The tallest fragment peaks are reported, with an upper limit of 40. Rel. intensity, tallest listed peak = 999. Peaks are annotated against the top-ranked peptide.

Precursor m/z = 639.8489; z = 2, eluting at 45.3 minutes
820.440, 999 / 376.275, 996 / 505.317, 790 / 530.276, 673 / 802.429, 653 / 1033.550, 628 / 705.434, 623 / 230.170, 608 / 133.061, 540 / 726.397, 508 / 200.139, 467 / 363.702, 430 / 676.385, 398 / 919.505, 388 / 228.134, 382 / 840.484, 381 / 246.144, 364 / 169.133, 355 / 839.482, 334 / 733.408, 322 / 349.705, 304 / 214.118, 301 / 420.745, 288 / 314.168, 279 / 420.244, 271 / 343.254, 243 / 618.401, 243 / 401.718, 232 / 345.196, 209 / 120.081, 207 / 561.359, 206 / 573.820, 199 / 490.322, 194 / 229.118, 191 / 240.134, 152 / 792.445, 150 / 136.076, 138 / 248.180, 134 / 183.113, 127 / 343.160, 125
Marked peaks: 120.081 [immonium F]; 133.061 [y1]; 228.134 [y2-H2O]; 229.118 [y2-NH3]; 230.170 [tag ion]; 246.144 [y2]; 343.160 [y3-NH3]; 343.254 [b1]; 490.322 [b2]; 561.359 [b3]; 676.385 [b4]; 733.408 [b5]; 792.445 [a6]; 802.429 [b6-H2O]; 820.440 [b6]; 919.505 [b7]; 1033.550 [b8]
Peptide call: [TMT6plex]-LFADGSVNLN [99%]
Precursor error: +1.1 ppm | Share of listed intensity explained: 44% | Bonds covered: 9 of 9 | Measured neutral mass: 1277.683 Da | Peptide ends: one end was not made by the enzyme | Residues the ladder does not order: none

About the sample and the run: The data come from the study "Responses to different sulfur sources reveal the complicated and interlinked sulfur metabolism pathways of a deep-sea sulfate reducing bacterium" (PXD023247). Sample organism: Oceanidesulfovibrio marinus. Experimental condition: run type: fraction series; strain: CS1; material: cells. Proteins were cut into peptides with trypsin. Mass spectrometer: Q Exactive Plus. Fragmentation method: HCD.